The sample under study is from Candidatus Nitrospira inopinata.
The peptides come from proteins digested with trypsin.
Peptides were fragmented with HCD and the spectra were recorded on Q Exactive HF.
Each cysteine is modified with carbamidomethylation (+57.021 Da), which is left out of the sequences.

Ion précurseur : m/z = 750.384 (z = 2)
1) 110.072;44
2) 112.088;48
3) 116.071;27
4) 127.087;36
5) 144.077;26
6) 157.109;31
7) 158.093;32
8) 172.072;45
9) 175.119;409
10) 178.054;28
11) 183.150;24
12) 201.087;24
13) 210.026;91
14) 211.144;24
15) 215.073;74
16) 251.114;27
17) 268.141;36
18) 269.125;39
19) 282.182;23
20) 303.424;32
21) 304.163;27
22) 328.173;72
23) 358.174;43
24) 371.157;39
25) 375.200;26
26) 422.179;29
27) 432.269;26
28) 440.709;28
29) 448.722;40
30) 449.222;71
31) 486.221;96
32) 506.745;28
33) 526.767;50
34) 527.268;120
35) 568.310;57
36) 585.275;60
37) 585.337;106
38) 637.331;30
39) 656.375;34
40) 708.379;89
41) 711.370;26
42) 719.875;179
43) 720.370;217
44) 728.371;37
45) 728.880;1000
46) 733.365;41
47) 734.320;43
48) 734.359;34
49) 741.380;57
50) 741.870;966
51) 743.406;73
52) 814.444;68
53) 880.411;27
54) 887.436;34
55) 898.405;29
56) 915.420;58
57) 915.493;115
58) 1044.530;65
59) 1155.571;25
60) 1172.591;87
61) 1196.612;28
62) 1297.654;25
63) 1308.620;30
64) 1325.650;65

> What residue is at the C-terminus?
That is arginine (R).

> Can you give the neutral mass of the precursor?
Evaluating 2 × (m/z − 1.00728) gives 1498.753 Da.

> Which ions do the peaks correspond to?
y1 175.119, y2 304.163, y3 375.200, y5 585.337, y6 656.375, y7 743.406, y8 814.444, y9 915.493, y10 1044.530, y11 1172.591, b1 172.072, b2 328.173, b4 585.275, b9(2+) 506.745, b11 1196.612, b12 1325.650, y1-H2O 157.109, y1-NH3 158.093, y3-NH3 358.174, y5-NH3 568.310, y11-NH3 1155.571, b8-NH3 898.405, b12-NH3 1308.620, a1 144.077, a12 1297.654, precursor-H2O(2+) 741.380, precursor-NH3(2+) 741.870, internal PL-CO 183.150, internal AE 201.087, internal PL 211.144, internal APL 282.182, immonium R-NH3 112.088

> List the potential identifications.
  (+43.01)-QRQETASAPLAER: 0.85

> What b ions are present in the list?
b1, b2, b4, b9, b11 and b12.

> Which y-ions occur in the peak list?
y1, y2, y3, y5, y6, y7, y8, y9, y10 and y11.